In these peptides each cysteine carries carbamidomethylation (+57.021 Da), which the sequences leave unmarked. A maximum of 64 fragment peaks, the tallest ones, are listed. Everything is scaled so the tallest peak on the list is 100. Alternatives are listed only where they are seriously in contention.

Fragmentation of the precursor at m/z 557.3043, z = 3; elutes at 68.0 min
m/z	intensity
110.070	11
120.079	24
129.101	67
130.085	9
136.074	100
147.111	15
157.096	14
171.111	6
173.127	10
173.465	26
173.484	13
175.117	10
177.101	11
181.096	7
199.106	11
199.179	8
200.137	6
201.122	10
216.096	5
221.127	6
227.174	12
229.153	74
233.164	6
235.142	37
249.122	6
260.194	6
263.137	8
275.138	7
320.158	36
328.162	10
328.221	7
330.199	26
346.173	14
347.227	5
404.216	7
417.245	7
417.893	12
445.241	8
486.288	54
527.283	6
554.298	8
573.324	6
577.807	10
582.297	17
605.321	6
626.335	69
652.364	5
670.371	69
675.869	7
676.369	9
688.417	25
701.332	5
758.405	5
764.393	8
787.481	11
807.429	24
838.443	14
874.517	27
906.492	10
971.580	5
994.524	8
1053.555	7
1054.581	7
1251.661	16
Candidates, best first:
* GVYVPTFVHPPESLK (99%)
Modifications: none
Formula: C80H120N18O21
Monoisotopic mass: 1668.8875 Da
Explained intensity: 65%
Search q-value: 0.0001
Order not shown by the fragments: G1-V2, P11-E12
Peaks accounted for: 147.111 is y(1); 260.194 is y(2); 347.227 is y(3); 573.324 is y(5); 670.371 is y(6); 807.429 is y(7); 404.216 is y(7)^2+; 906.492 is y(8); 1053.555 is y(9); 527.283 is y(9)^2+; 577.807 is y(10)^2+; 1251.661 is y(11); 626.335 is y(11)^2+; 675.869 is y(12)^2+; 157.096 is b(2); 320.158 is b(3); 764.393 is b(7); 130.085 is y(1)-NH3; 330.199 is y(3)-NH3; 652.364 is y(6)-H2O; 445.241 is y(8)-NH3^2+; 129.101 is a(2); 171.111 is PT-CO internal; 173.127 is SL-CO internal; 181.096 is PT-H2O internal; 199.106 is PT internal; 201.122 is SL internal; 221.127 is TF-CO internal; 235.142 is VY-CO internal; 249.122 is TF internal; 263.137 is VY internal; 328.162 is PTF-H2O internal; 346.173 is PTF internal; 582.297 is PTFVH internal; 110.070 is H immonium; 120.079 is F immonium; 136.074 is Y immonium; 676.369 is y(12)^2+ 13C

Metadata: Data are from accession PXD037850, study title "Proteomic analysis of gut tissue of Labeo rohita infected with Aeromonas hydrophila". The sample comes from Labeo rohita. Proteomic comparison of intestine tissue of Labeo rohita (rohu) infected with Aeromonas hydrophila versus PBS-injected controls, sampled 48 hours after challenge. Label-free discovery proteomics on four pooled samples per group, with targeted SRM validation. Experimental condition: material: intestine tissue; treatment: vehicle (PBS injection); time: 48 hours post infection. Protease: trypsin. Instrument used: Orbitrap Fusion. Fragmentation used: HCD.